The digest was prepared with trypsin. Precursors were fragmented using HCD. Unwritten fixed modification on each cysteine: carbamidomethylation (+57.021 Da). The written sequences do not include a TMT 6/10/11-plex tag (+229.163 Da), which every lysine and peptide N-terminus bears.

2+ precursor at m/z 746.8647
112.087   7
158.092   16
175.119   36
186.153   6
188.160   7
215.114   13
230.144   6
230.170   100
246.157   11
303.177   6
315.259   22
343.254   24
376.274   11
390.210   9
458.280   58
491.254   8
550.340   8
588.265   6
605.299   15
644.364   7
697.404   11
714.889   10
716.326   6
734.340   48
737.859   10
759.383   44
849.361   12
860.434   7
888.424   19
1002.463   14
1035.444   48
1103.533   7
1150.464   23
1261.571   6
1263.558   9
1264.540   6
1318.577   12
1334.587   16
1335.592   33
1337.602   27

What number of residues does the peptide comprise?
Peptide length = 11 residues.

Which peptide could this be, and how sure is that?
#1 LDWDENTSAGR | 0.99

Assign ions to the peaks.
175.119: y1
303.177: y3
390.210: y4
491.254: y5
605.299: y6
734.340: y7
849.361: y8
1035.444: y9
1150.464: y10
343.254: b1
458.280: b2
644.364: b3
759.383: b4
888.424: b5
1002.463: b6
1103.533: b7
1261.571: b9
158.092: y1-NH3
215.114: y2-NH3
588.265: y6-NH3
716.326: y7-H2O
315.259: a1
860.434: a5
737.859: precursor-H2O^2
112.087: imm R-NH3
230.170: tag ion

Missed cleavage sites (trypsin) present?
None present.